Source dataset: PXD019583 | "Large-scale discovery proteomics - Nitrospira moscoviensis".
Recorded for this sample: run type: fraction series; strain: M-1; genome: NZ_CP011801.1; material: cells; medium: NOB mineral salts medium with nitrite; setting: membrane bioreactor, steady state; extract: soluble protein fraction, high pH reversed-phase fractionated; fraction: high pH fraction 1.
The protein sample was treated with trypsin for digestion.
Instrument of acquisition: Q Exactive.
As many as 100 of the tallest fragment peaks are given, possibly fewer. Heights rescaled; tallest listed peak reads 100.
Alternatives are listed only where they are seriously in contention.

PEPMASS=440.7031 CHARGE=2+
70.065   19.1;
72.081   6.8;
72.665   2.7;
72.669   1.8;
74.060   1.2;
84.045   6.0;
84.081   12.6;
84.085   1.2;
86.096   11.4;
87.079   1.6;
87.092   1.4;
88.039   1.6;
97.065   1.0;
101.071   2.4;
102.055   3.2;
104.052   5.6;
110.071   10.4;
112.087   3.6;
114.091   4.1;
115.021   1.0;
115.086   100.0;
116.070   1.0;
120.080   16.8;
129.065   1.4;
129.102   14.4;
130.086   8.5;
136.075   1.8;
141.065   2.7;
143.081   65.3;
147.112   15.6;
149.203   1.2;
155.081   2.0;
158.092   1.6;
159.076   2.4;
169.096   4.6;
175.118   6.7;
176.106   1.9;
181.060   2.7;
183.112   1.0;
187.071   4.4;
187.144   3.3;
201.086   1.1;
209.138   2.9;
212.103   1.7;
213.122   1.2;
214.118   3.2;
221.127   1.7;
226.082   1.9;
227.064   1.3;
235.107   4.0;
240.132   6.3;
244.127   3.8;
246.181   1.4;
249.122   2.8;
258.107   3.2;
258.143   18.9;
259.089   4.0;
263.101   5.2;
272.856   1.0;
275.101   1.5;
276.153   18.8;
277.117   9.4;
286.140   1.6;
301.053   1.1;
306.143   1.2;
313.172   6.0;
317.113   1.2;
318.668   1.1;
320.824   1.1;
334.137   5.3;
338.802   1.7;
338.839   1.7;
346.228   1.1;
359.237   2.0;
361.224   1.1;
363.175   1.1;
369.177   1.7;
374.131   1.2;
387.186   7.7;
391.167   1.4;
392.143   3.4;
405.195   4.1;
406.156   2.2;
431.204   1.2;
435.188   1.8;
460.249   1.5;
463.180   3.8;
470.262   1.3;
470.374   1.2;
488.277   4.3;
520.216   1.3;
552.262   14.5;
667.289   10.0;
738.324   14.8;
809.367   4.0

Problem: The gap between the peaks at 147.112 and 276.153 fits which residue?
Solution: Gap of 129.041 observed, consistent with residue mass 129.043 for glutamate (E).

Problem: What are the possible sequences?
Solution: AAADFEEK - 99%

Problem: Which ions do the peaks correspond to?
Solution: {"84.05": "immonium E-H2O", "84.08": "immonium K-NH3", "88.04": "immonium D", "102.06": "immonium E", "115.09": "a2", "120.08": "immonium F", "129.10": "y1-H2O", "130.09": "y1-NH3", "143.08": "b2", "147.11": "y1", "159.08": "int. AD-CO", "187.07": "int. AD", "214.12": "b3", "235.11": "int. DF-CO", "249.12": "int. FE-CO", "258.11": "int. AAD", "258.14": "y2-H2O", "259.09": "int. EE", "263.10": "int. DF", "276.15": "y2", "277.12": "int. FE", "334.14": "int. ADF", "374.13": "int. DFE-H2O", "387.19": "y3-H2O", "392.14": "int. DFE", "405.20": "y3", "406.16": "int. FEE", "463.18": "int. ADFE", "552.26": "y4", "667.29": "y5", "738.32": "y6", "809.37": "y7"}

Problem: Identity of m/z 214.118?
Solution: mz=214.118; ion=b3; description=the first 3 residues (AAA), charge 1+

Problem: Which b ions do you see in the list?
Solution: b2 and b3.

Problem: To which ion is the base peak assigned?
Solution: m/z 115.086 is labelled a2, which refers to the first 2 residues (AA), charge 1+, minus CO.